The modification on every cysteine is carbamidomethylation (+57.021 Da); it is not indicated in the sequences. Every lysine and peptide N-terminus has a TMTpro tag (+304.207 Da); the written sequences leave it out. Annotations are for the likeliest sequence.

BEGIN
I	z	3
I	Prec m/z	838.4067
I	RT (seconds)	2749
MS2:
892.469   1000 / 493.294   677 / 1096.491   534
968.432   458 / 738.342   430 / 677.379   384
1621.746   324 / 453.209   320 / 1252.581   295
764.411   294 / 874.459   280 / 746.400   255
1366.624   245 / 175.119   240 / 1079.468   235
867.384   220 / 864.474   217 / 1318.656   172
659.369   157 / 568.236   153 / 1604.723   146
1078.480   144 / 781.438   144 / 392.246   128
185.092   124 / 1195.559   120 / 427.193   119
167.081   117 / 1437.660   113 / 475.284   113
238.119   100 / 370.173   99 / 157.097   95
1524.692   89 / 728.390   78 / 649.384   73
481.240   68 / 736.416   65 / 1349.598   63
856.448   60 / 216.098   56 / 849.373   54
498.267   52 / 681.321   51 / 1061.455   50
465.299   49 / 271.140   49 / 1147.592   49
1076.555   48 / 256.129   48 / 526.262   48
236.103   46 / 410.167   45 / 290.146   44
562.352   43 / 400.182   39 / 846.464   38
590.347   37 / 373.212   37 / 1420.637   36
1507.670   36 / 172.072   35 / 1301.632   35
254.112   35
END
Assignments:
y1: 175.119
y2: 290.146
y3: 453.209
y4: 568.236
y5: 681.321
y6: 738.342
y7: 867.384
y8: 968.432
y9: 1096.491
y10: 1195.559
y11: 1252.581
y12: 1366.624
y13: 1437.660
y14: 1524.692
y15: 1621.746
b1: 392.246
b2: 493.294
b3: 590.347
b4: 677.379
b5: 764.411
b6: 892.469
b8: 1076.555
b9: 1147.592
b11: 1318.656
y7-18: 849.373
y9-18: 1078.480
y9-17: 1079.468
y12-17: 1349.598
y13-17: 1420.637
y14-17: 1507.670
y15-17: 1604.723
b2-18: 475.284
b4-18: 659.369
b5-18: 746.400
b6-18: 874.459
b11-17: 1301.632
a2: 465.299
a3: 562.352
a4: 649.384
a5: 736.416
a6: 864.474
GV internal: 157.097
PS-18 internal: 167.081
NG internal: 172.072
PS internal: 185.092
SQ internal: 216.098
PSA-18 internal: 238.119
PSA internal: 256.129
NGV internal: 271.140
PSAN internal: 370.173
PSSQ internal: 400.182
PSANG internal: 427.193
PSANGV internal: 526.262
Call: STPSSQPSANGVQTEGLDYDR (0.99)
Monoisotopic mass: 2512.2002 Da
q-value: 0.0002
Species: Rattus norvegicus
Order taken from the database: none

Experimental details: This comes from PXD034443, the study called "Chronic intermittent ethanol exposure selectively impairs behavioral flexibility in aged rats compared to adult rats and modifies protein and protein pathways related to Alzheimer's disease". organism=Rattus norvegicus. Sample conditions: material: hippocampus; time: aged (70 weeks old at start); tmt mix: ethanol gavage and water gavage rats; fraction: 9. Proteins were digested with trypsin. The spectra were recorded on Q Exactive HF.